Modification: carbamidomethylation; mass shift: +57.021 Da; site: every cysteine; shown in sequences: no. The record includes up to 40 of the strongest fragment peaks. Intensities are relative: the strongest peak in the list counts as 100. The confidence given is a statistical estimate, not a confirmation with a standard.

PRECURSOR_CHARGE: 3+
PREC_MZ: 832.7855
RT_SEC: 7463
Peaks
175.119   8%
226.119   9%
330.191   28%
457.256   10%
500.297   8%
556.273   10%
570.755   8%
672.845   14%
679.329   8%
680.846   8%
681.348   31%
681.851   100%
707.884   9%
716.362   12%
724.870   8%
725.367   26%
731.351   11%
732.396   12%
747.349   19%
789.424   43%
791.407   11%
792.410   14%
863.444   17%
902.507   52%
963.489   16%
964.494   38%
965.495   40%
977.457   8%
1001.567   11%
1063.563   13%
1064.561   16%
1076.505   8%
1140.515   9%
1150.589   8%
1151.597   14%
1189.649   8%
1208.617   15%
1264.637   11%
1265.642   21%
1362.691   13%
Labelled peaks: y1 175.119; y7 732.396; y8 789.424; y9 902.507; y10 1001.567; y12 1189.649; y14²⁺ 707.884; b6 556.273; b12-H2O 1064.561
Candidate: GVNDAVVAVVASPQSTVIGGATQTVR, 90%
Molecular formula: C106H182N32O37
Calculated monoisotopic mass: 2495.3344 Da
Precursor error: +0.1 ppm
From protein: Mycocerosic acid synthase-like polyketide synthase (pks5, O53901)
Taxon: Mycobacterium tuberculosis
Residues whose order the peaks leave open: G1-V6, V7-S12, P13-Q14, S15-T16, G20-V25

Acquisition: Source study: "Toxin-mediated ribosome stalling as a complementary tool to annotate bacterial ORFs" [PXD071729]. The biological source of the sample is Mycobacterium tuberculosis H37Rv. Cleavage enzyme: trypsin. The spectra were recorded on Orbitrap Eclipse.